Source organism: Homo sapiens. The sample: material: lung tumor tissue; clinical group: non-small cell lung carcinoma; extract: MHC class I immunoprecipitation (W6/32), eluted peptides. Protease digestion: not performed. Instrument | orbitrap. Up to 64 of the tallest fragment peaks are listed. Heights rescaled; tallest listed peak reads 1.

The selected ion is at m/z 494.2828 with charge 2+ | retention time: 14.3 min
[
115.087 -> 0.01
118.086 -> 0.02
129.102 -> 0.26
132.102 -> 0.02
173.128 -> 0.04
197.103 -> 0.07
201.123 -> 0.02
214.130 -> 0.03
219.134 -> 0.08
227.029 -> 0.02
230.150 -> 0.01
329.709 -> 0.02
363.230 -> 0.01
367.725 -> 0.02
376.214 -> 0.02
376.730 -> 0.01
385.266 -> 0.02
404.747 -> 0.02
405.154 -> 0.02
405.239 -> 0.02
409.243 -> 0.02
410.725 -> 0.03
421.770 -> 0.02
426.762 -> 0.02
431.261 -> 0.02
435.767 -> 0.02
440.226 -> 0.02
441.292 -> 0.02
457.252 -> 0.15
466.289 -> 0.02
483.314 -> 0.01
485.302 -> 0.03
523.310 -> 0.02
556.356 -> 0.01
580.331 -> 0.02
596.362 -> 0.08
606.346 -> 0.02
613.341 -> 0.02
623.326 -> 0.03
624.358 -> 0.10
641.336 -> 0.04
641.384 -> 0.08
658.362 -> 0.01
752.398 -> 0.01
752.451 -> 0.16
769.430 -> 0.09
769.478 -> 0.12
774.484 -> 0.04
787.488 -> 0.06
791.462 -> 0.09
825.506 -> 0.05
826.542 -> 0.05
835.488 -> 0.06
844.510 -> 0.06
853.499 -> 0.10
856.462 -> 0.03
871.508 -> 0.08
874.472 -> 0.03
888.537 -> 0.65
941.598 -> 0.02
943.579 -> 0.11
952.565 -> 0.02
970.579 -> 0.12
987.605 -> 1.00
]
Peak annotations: 457.252 b4+; 769.430 b7+; 219.134 y2+; 197.103 b2-NH3+; 641.336 b6+; 856.462 b8+; 623.326 b6-H2O+; 214.130 b2+; 201.123 y2-H2O+; 613.341 a6+; 440.226 b4-NH3+; 376.214 b7-H2O++; 132.102 y1+; 752.398 b7-NH3+
Likeliest peptide: GRKDPSKSI [good, 90%]
Modifications: none
Calculated mass: 986.5509 Da
Matched intensity: 14%
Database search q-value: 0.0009
Protein match: S-adenosylmethionine-dependent nucleotide dehydratase RSAD2 (RSAD2, Q8WXG1)
Measured neutral mass: 986.551 Da
Order not fixed by the main ion series: G1-R2, K3-D4, P5-S6